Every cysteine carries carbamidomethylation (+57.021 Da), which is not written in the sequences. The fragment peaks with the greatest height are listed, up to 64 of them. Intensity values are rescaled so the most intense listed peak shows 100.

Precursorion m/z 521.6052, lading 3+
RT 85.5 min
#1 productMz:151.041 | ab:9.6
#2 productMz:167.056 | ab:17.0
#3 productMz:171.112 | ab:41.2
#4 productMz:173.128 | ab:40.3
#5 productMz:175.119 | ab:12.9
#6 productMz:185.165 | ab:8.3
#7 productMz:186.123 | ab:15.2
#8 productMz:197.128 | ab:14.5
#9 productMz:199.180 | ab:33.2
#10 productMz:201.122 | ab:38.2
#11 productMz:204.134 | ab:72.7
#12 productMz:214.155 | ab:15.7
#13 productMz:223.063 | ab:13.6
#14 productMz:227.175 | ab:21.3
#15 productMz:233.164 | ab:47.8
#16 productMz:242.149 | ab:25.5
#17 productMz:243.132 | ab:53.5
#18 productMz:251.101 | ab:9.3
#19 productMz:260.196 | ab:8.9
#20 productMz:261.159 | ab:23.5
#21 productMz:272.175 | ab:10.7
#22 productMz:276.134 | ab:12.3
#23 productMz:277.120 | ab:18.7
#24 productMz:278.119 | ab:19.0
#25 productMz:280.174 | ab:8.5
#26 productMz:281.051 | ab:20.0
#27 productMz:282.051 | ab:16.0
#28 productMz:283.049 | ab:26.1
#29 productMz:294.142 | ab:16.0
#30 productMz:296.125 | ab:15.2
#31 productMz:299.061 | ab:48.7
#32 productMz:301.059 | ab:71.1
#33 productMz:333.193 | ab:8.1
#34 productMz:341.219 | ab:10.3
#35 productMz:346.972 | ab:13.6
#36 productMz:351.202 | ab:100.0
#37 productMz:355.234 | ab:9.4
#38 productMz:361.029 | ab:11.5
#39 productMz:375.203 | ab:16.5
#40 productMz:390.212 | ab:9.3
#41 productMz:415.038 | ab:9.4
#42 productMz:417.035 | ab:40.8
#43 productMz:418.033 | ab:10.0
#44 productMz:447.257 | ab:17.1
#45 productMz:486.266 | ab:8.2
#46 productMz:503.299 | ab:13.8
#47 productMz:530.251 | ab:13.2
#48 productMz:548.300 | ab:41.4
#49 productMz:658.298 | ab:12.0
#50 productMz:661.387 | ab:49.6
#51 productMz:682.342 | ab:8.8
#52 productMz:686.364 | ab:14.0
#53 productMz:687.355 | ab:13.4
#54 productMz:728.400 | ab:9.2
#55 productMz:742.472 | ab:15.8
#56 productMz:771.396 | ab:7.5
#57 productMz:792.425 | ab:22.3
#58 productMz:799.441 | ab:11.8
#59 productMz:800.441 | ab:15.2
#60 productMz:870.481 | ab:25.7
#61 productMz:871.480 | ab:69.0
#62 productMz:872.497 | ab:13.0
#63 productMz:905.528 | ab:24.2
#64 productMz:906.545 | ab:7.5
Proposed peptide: SLEEAQLMLTSNVK
Match confidence: near certain
Theoretical neutral mass: 1561.8022 Da; Intensity explained: 18%; Bond coverage: 7 of 13; Precursor neutral mass: 1561.794 Da; Order not shown by the fragments: S1-L2, E3-A5, S11-K14
Annotation: 173.128 -> a2, 201.122 -> b2, 447.257 -> y4, 530.251 -> b5, 548.300 -> y5, 658.298 -> b6, 661.387 -> y6, 771.396 -> b7, 792.425 -> y7, 905.528 -> y8

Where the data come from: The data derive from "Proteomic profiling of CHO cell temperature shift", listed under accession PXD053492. Origin (species): Cricetulus griseus. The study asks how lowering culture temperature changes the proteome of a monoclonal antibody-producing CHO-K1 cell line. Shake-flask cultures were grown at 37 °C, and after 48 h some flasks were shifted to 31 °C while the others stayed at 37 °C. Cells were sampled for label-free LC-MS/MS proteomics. Conditions of this sample: strain: CHO-K1 (monoclonal antibody producing); material: cells; medium: SFM-II; treatment: temperature shift to 31 °C. Digestion enzyme: trypsin. Which instrument and fragmentation? Orbitrap Eclipse and HCD.